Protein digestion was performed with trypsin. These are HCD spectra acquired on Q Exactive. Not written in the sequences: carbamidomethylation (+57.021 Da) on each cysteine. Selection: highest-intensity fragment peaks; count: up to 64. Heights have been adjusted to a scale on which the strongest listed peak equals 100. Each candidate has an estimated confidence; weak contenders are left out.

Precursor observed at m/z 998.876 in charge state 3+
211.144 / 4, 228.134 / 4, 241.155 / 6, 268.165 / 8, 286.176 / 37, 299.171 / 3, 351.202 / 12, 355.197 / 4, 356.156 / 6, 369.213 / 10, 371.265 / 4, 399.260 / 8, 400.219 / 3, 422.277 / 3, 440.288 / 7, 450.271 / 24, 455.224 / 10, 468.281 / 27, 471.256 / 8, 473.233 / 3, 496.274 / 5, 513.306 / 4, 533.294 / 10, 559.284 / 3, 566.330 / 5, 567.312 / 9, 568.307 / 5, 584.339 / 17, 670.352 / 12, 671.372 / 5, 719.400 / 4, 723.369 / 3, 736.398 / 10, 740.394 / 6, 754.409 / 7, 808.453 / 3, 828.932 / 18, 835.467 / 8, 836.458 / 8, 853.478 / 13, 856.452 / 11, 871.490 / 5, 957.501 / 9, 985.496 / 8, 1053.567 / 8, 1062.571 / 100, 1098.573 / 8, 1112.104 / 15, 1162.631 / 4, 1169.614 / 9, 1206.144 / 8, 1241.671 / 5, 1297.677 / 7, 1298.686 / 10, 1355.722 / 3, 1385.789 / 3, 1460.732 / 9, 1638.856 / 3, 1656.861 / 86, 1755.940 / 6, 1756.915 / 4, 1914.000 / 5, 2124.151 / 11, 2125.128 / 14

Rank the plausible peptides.
TAIINASTVPIGTVPVYQALESVHGSIEK
Estimated confidence: confident, 99%
Not ruled out: -

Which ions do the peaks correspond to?
* 211.144 = PI internal
* 228.134 = IN internal
* 268.165 = b3-H2O
* 286.176 = b3
* 299.171 = INA internal
* 355.197 = GTVP internal
* 369.213 = PIGT internal
* 371.265 = a4
* 399.260 = b4
* 468.281 = PIGTV internal
* 496.274 = b5-NH3
* 513.306 = b5
* 533.294 = y5
* 559.284 = PVYQA internal
* 566.330 = b6-H2O
* 567.312 = b6-NH3
* 584.339 = b6
* 670.352 = y6
* 671.372 = b7
* 754.409 = b8-H2O
* 828.932 = y15²⁺
* 853.478 = b9-H2O
* 856.452 = y8
* 871.490 = b9
* 957.501 = y18²⁺
* 985.496 = y9
* 1053.567 = y20-H2O²⁺
* 1062.571 = y20²⁺
* 1098.573 = y10
* 1112.104 = y21²⁺
* 1162.631 = y22²⁺
* 1169.614 = y11
* 1206.144 = y23²⁺
* 1241.671 = y24²⁺
* 1297.677 = y12
* 1298.686 = y25²⁺
* 1460.732 = y13
* 1638.856 = y15-H2O
* 1656.861 = y15
* 1755.940 = y16
* 1914.000 = y18
* 2124.151 = y20

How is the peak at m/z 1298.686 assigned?
Ion y25²⁺ is the peak at m/z 1298.686: the last 25 residues (NASTVPIGTVPVYQALESVHGSIEK), charge 2+.

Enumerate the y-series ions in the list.
y5, y6, y8, y9, y10, y11, y12, y13, y15, y16, y18, y20, y21, y22, y23, y24 and y25.

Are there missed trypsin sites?
Zero missed sites.